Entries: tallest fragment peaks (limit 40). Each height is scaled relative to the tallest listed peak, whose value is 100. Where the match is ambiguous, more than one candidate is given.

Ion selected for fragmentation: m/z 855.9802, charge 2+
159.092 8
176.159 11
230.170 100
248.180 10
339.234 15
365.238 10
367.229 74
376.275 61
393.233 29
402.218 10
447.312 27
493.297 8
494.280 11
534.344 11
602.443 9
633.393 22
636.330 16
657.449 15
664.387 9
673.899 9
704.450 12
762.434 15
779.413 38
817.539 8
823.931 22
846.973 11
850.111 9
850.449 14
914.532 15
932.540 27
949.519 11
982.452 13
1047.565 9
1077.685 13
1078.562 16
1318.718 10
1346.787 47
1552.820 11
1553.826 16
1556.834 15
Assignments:
- imm(W), 159.092
- tag ion, 230.170
- a1+, 365.238
- y1+, 376.275
- b1+, 393.233
- y2+, 447.312
- b2+, 494.280
- y3+, 633.393
- b4+, 664.387
- y4+, 762.434
- b5+, 779.413
- prec-H2O++, 846.973
- b6+, 850.449
- y6-H2O+, 914.532
- y6+, 932.540
- b7+, 949.519
- y7+, 1047.565
- b8+, 1078.562
- y10+, 1318.718
Possible identities:
* [+229.1629]-YTGLDAVEWAK[+229.1629] [very strong, 99%]
Chemical formula: C74[13C]8H125N15[15N]2O22
Cleavages seen: 9 of 10
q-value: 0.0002
Precursor neutral mass: 1709.946 Da
Stretches of unproven order: G3-L4

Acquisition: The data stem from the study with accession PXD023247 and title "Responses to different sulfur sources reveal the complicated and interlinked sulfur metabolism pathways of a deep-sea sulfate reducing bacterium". The material is from Oceanidesulfovibrio marinus. Recorded for this sample: run type: fraction series; strain: CS1; material: cells. Proteins were cut into peptides with trypsin. For these measurements the instrument was Q Exactive Plus and fragmentation was done by HCD.